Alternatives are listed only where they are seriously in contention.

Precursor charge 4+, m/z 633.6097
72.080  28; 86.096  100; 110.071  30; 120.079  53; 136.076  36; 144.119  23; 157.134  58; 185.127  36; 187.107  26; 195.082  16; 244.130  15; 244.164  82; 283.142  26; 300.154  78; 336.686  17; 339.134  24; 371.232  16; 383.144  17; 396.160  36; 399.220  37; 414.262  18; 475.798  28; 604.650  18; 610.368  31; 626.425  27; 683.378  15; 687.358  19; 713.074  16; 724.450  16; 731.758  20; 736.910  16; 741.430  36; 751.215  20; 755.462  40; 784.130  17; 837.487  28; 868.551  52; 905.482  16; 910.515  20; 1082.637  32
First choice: not identified

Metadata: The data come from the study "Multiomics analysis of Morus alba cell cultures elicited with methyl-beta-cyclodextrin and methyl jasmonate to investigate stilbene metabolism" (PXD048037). The sample material stems from Morus alba. The sample: material: suspension culture cells; extract: total protein, phenol extraction, tryptic digest; time: 72 h. The peptides come from proteins digested with trypsin. Instrument: 6550 iFunnel Q-TOF LC/MS; fragmentation: CID.